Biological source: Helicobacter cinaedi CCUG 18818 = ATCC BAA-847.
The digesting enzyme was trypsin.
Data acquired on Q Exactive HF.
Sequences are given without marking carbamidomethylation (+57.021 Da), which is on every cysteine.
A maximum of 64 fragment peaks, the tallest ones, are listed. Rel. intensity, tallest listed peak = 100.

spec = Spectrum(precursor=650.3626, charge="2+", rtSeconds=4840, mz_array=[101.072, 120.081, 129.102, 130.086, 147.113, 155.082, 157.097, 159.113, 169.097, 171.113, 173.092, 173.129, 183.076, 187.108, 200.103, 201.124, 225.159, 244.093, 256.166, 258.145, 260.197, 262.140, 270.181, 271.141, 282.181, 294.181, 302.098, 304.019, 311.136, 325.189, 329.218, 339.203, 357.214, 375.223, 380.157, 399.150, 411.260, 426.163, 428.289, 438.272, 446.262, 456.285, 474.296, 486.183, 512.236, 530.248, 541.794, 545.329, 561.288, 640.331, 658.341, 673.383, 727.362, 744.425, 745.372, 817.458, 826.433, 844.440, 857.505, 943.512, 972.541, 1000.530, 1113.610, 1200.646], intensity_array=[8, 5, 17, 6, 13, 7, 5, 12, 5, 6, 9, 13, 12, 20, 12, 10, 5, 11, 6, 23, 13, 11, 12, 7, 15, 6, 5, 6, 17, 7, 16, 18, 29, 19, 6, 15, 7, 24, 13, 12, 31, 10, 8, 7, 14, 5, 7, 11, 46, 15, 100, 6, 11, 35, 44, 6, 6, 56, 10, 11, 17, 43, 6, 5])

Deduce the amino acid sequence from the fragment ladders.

From precursor m/z 650.3626 and charge 2+, the neutral mass comes to 1298.711 Da.

y ladder from the C-terminus, baseline water + proton = 19.018:
y1 147.113: +128.095 = K
y2 260.197: +113.084 = L/I
y? 446.262: +186.065 = a mass that would fit W, or A + D, or E + G
y? 561.288: +115.026 = a gap consistent with D
y? 658.341: +97.053 = P
y? 745.372: +87.031 = S
y? 844.440: +99.068 = V
y? 943.512: +99.072 = V
y? 1000.530: +57.018 = G
y? 1113.610: +113.080 = L/I
y? 1200.646: +87.036 = S
Last y ion to MH+: 99.07 = V

The b ions, taken from the N-terminus, build up from a proton (1.007):
b2 187.108: +186.101 = a mass that would fit S + V
b4 357.214: +170.106 = a mass that would fit A + V, or G + L/I
b5 456.285: +99.071 = V

That gives VSLGVVSP[115.026][186.065]LK; these steps do not settle the rest. I and L are not distinguished.

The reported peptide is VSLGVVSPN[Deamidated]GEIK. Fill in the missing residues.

N[Deamidated] accounts for the 115.026 gap (calc. 115.027).
GE accounts for the 186.065 gap (calc. 186.064).
The whole peptide comes to 1298.708 Da, against 1298.711 measured.

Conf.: near certain
Labelled peaks:
658.34 y6
844.44 y8
561.29 y5
745.37 y7
1000.53 y10
446.26 y4
357.21 b4
258.15 SLG internal
187.11 b2
339.20 b4-H2O
129.10 y1-H2O
329.22 a4
640.33 y6-H2O
399.15 PN[Deamidated]GE internal
282.18 b3-H2O
512.24 PN[Deamidated]GEI internal
260.20 y2
173.13 SL-CO internal
428.29 a5
147.11 y1
159.11 a2
270.18 LGV internal
438.27 b5-H2O
727.36 y7-H2O
943.51 y9
201.12 SL internal
456.29 b5
171.11 LG internal
826.43 y8-H2O
130.09 y1-NH3
256.17 GVV internal
1113.61 y11
1200.65 y12
157.10 GV internal
169.10 b2-H2O
302.10 N[Deamidated]GE internal